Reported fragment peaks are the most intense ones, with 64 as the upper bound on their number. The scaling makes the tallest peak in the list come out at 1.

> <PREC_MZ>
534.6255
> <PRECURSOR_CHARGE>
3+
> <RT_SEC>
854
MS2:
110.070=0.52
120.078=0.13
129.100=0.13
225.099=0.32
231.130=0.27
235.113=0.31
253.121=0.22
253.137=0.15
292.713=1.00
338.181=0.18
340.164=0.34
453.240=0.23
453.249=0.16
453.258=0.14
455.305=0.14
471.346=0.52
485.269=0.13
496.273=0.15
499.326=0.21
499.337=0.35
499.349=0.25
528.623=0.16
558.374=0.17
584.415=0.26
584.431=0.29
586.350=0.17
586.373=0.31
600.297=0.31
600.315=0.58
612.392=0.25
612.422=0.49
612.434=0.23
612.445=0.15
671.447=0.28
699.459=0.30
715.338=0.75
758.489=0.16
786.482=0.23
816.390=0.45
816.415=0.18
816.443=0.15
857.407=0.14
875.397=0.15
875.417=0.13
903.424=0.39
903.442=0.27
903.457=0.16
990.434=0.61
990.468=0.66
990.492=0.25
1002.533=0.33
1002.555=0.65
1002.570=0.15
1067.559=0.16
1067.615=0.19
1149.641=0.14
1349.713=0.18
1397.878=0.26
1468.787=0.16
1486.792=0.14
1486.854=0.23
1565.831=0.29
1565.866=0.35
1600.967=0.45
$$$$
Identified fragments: 253.137 [y(2) +HP], 340.164 [y(3) +S], 453.249 [y(4) +L], 600.315 [y(5) +F], 715.338 [y(6) +D], 816.390 [y(7) +T], 903.424 [y(8) +S], 990.468 [y(9) +S], 499.337 [b(4)], 612.422 [b(5) +I], 699.459 [b(6) +S], 786.482 [b(7) +S], 1002.555 [b(9) +TD], 1149.641 [b(10) +F], 1349.713 [b(12) +LS], 1486.792 [b(13) +H], 1468.787 [b(13)-18], 471.346 [a(4)], 584.431 [a(5)], 758.489 [a(7)], 528.623 [prec-18^3+], 338.181 [internal-LSH], 110.070 [imm. H], 120.078 [imm. F]
Best candidate: RKTLISSTDFLSHP (99%)
PTMs: none
Share of listed intensity explained: 44%
Cleavages seen: 10 of 13
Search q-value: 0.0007
Source protein: Low-density lipoprotein receptor-related protein 8 (LRP8, Q14114)
Species: Homo sapiens

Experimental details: The sample is from Homo sapiens. Sample conditions: run type: fraction series; strain: IHW09060; material: HLA-homozygous B lymphoblastoid cells; medium: RPMI with 15% fetal bovine serum and sodium pyruvate; extract: HLA-DQ-bound peptides (SPVL3 antibody affinity eluate); fraction: RP-HPLC fraction 21. There was no protease digestion in this experiment. Note that the instrument was TripleTOF 5600.